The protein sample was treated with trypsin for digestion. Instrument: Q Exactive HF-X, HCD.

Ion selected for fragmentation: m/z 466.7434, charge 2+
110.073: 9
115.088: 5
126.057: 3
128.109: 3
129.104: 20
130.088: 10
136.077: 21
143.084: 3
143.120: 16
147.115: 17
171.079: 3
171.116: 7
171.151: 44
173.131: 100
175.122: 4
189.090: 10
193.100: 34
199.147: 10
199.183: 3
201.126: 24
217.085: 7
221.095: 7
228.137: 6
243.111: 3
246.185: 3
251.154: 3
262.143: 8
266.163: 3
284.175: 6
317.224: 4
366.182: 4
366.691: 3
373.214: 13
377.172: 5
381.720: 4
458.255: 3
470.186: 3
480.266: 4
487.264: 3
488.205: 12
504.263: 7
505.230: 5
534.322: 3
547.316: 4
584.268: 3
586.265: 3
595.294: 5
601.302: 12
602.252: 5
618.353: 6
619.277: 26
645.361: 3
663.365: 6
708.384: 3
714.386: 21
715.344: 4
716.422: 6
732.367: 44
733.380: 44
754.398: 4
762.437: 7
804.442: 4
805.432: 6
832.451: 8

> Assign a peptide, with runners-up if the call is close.
SLINQDDK
Match probability: 99%

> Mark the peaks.
147.115 = y1; 262.143 = y2; 377.172 = y3; 505.230 = y4; 619.277 = y5; 732.367 = y6; 201.126 = b2; 129.104 = y1-H2O; 130.088 = y1-NH3; 488.205 = y4-NH3; 602.252 = y5-NH3; 173.131 = a2
Likely also present: VVDATEAVK, 2+, precursor 466.26. Ions: 199.147 = b2; 246.185 = y2; 317.224 = y3; 547.316 = y5; 618.353 = y6; 733.380 = y7; 832.451 = y8